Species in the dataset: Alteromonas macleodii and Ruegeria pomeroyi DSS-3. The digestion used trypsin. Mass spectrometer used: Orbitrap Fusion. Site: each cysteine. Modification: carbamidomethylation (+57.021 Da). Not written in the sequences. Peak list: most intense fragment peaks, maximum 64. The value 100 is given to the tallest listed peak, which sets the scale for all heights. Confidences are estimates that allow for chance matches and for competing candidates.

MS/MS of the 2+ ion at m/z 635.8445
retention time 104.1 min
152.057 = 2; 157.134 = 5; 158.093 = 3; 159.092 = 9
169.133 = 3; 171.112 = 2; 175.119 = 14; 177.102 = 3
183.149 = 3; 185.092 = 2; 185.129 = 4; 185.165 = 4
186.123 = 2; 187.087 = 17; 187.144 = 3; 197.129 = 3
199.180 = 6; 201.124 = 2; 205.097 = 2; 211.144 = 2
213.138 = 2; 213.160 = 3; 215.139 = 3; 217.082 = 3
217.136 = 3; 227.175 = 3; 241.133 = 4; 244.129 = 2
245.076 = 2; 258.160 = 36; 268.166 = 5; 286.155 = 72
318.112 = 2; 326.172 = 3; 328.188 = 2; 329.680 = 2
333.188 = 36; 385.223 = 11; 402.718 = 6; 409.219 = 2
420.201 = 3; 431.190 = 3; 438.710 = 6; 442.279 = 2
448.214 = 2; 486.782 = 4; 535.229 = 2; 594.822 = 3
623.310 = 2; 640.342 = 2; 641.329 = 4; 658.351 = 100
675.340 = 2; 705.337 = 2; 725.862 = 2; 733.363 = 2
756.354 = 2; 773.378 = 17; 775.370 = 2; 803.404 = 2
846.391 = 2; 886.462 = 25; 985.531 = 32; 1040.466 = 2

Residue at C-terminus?
R = arginine.

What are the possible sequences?
1. VWVLDPIDGTR (almost certain, 99%)

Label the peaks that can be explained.
158.093  y1-NH3
159.092  immonium W
175.119  y1
183.149  internal-PI-CO
185.165  internal-VL-CO
211.144  internal-PI
213.160  internal-VL
258.160  a2
286.155  b2
326.172  internal-LDP
328.188  internal-VLD
329.680  y6++
333.188  y3
385.223  b3
431.190  y4-NH3
448.214  y4
640.342  y6-H2O
641.329  y6-NH3
658.351  y6
756.354  y7-NH3
773.378  y7
886.462  y8
985.531  y9

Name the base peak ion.
m/z 658.351 represents y6, namely the last 6 residues (PIDGTR), charge 1+.

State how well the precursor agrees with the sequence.
The computed m/z is 635.8431; the error is therefore +2.1 ppm.